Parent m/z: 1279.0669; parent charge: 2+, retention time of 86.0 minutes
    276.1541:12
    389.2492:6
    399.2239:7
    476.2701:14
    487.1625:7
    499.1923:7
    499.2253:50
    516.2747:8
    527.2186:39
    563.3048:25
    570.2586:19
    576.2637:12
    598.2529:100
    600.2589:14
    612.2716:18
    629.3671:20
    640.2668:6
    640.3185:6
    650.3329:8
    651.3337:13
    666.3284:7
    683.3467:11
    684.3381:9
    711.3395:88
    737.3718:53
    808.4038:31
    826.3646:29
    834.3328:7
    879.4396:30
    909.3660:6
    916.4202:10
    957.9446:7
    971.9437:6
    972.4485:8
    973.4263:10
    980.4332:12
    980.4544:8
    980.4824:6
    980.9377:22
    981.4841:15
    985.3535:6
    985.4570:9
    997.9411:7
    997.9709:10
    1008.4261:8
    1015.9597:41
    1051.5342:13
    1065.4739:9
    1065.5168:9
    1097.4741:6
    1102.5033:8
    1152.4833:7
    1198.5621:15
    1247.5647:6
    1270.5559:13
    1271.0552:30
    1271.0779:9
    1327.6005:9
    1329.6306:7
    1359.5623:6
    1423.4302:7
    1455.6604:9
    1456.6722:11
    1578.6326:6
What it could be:
* LC[+47.9847]YVALDFEQEM[+15.9949]ATAASSSSLEK | fairly confident, 85%
* another sequence or form | doubtful, 15%
Molecular formula: C107H169N25O43S2; Calculated monoisotopic mass: 2556.1248 Da; Intensity explained: 64%; Cleavages seen: 18 of 22; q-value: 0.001; Observed mass: 2556.119 Da
Labelled peaks: 276.1541 = y(2); 399.2239 = internal VALD; 476.2701 = y(4); 527.2186 = b(4); 563.3048 = y(5); 570.2586 = a(5); 598.2529 = b(5); 650.3329 = y(6); 683.3467 = a(6); 711.3395 = b(6); 737.3718 = y(7); 808.4038 = y(8); 826.3646 = b(7); 879.4396 = y(9); 971.9437 = y(18)-NH3 2+; 972.4485 = y(18)-NH3 2+ 13C; 973.4263 = b(8); 980.4544 = y(18) 2+; 980.4824 = y(10); 1015.9597 = y(19) 2+; 1051.5342 = y(11); 1065.5168 = y(20) 2+; 1198.5621 = y(12); 1270.5559 = precursor-NH3 2+; 1271.0552 = precursor-NH3 2+ 13C; 1327.6005 = y(13); 1359.5623 = b(11); 1455.6604 = y(14); 1456.6722 = y(14) 13C

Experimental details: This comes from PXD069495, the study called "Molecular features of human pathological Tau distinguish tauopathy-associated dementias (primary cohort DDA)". The biological material was derived from Homo sapiens. Experimental condition: material: cerebral cortex; clinical group: chronic traumatic encephalopathy; extract: sarkosyl-insoluble fraction. Digestion of the proteins employed trypsin. Instrument: timsTOF Pro.